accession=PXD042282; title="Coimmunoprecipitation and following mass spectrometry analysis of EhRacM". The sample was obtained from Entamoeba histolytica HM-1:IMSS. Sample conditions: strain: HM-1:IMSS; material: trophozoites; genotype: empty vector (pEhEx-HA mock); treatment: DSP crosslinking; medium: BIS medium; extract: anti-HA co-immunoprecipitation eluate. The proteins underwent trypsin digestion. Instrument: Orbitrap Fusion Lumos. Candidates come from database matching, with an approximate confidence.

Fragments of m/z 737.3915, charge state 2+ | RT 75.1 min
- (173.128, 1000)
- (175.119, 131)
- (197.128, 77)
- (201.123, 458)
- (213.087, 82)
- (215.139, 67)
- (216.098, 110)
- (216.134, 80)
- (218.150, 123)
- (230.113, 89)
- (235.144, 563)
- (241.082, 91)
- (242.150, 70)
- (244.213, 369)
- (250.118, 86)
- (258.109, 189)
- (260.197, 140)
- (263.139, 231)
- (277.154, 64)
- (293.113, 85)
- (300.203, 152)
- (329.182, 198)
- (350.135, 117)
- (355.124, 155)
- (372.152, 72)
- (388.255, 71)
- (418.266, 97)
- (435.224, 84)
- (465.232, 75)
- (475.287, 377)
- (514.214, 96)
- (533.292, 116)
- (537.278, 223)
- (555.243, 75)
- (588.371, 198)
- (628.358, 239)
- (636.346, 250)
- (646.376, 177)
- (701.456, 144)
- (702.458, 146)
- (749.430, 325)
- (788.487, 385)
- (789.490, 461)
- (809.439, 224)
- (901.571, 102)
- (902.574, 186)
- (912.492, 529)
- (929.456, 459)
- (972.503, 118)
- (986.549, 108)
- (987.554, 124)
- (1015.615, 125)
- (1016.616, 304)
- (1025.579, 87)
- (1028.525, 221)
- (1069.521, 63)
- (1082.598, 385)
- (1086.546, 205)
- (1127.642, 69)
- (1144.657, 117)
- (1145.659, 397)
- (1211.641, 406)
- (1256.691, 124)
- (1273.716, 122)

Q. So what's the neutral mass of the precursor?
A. In daltons, 1472.768, from (m/z − 1.00728) × 2.

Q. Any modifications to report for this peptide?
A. None to report.

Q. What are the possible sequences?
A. VYEGLYLVTFNR
Posterior probability: 99%
Other candidates: nothing close

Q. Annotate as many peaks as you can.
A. y1 = 175.119; y4 = 537.278; y5 = 636.346; y6 = 749.430; y7 = 912.492; y8 = 1025.579; y9 = 1082.598; y10 = 1211.641; b2 = 263.139; y9-NH3++ = 533.292; a2 = 235.144; internal YEG = 350.135
Likely co-fragmented peptide: SLQENLSLLSQLK (2+, m/z 736.92): b2 = 201.123; y2 = 260.197; b3 = 329.182; y3 = 388.255; y4 = 475.287; y5 = 588.371; y6 = 701.456; y7 = 788.487; y8 = 901.571; y9 = 1015.615; y10 = 1144.657